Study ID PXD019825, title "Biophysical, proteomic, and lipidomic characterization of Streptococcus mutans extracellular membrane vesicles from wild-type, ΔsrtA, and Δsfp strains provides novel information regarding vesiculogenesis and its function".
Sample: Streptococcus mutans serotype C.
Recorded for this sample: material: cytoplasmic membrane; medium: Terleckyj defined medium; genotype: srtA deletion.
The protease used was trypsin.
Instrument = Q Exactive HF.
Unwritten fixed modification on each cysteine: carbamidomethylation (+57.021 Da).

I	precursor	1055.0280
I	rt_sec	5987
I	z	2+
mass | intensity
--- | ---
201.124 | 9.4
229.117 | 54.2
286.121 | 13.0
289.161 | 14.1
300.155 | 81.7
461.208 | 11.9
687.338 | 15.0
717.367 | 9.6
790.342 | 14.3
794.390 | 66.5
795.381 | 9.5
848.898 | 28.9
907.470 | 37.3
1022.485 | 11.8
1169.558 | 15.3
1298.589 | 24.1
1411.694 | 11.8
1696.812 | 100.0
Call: IDAIPGMIEFDIPVHGDNR, probability 99%
Molecular formula: C93H145N25O29S | Monoisotopic mass: 2108.0361 Da | Precursor mass error: +2.5 ppm | Matched intensity: 91% | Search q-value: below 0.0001 | Observed mass: 2108.041 Da | Stretches of unproven order: I1-D2, P5-M7, P13-H15, G16-D17, N18-R19
Annotated peaks: 201.124 (a2) | 229.117 (b2) | 286.121 (int. PGM) | 289.161 (y2) | 300.155 (b3) | 461.208 (y4) | 794.390 (y7) | 848.898 (y15^2) | 907.470 (y8) | 1022.485 (y9) | 1169.558 (y10) | 1298.589 (y11) | 1411.694 (y12) | 1696.812 (y15)